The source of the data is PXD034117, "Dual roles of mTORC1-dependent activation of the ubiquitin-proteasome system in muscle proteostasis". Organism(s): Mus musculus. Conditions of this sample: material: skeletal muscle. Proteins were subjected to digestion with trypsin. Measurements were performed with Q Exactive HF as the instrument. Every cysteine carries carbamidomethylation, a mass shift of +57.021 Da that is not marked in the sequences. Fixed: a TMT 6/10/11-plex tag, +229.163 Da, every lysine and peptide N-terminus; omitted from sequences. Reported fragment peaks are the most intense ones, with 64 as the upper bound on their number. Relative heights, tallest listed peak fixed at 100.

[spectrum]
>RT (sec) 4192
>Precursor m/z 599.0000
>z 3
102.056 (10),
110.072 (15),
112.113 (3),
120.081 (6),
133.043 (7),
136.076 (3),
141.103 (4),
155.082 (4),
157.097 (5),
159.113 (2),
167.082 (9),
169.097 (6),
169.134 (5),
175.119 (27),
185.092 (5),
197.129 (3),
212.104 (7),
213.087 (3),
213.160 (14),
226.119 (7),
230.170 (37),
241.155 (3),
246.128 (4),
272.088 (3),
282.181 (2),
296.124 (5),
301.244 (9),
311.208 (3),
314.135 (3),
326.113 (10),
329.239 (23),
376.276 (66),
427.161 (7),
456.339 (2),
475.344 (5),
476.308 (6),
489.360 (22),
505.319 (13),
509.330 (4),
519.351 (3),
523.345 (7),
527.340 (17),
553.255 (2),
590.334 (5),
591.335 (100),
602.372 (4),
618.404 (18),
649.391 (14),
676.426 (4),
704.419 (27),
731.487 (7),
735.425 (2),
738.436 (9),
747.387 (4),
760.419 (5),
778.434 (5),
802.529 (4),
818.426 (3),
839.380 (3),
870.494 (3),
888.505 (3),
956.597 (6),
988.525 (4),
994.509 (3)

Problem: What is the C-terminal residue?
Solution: K, lysine.

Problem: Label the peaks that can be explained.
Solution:
376.28: y1+ +K
489.36: y2+ +I
649.39: y3+ +C
778.43: y4+ +E
994.51: y6+ +SE
329.24: b1+ +V
476.31: b2+ +F
591.34: b3+ +D
704.42: b4+ +I
888.51: b6+ +PS
760.42: y4-H2O+
870.49: b6-H2O+
301.24: a1+
676.43: a4+
157.10: int. PS-CO
167.08: int. PS-H2O
185.09: int. PS
296.12: int. PSE-H2O
314.14: int. PSE
102.06: Imm-E
120.08: Imm-F
133.04: Imm-C(cam)
230.17: whole tag

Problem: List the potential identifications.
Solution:
- VFDIPSEECIK (near certain)

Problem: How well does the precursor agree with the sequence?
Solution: Against the calculated m/z of 598.9952, the error is +7.9 ppm.

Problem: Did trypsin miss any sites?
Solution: Count: 0.

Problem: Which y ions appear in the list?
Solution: y1, y2, y3, y4 and y6.